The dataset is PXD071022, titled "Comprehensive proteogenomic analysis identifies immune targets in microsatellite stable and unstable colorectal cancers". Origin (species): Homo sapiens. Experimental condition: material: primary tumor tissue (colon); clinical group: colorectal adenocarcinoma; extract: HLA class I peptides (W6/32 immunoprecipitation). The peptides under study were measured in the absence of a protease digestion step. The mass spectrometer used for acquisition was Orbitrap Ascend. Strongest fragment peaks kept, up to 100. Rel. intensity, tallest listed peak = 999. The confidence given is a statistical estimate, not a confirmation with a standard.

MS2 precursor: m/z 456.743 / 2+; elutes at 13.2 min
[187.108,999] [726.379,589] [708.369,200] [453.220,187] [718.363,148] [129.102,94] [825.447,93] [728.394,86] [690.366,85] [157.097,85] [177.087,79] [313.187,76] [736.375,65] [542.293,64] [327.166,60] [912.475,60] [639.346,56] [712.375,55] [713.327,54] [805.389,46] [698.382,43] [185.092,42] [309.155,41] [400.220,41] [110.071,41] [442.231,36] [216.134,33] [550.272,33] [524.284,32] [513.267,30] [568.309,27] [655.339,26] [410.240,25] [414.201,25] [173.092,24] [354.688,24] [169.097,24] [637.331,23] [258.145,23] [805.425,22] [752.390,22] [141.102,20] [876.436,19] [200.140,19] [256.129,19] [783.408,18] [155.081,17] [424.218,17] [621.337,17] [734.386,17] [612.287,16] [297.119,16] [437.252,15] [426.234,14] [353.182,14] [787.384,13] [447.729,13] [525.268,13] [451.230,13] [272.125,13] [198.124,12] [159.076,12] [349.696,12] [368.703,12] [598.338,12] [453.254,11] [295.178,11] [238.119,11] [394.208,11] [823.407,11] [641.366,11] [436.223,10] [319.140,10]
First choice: SPSKPASAPA (prob. 99%)
Formula: C39H65N11O14
Monoisotopic mass: 911.4712 Da
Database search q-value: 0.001
From protein: Microtubule-associated protein 4 (MAP4, P27816)
Protein positions: 787-796
Protein's organism: Homo sapiens
Observed mass: 911.471 Da
Residues whose order the peaks leave open: P5-A6, P9-A10
Peak identities:
mz,ion
187.108,y2
726.379,b8
708.369,b8-18
825.447,y9
728.394,y8
157.097,a2
313.187,int PSK
327.166,y4-18
912.475,parent
698.382,a8
185.092,b2
400.220,b4
216.134,int SK
513.267,y6
568.309,b6
655.339,b7
410.240,int PSKP
354.688,b8-18(2+)
169.097,y2-18
637.331,b7-18
258.145,y3
805.425,b9-18
256.129,int PAS
424.218,int PASAP
272.125,b3
198.124,int SK-18
159.076,int AS
295.178,int PSK-18
238.119,int PAS-18
641.366,y7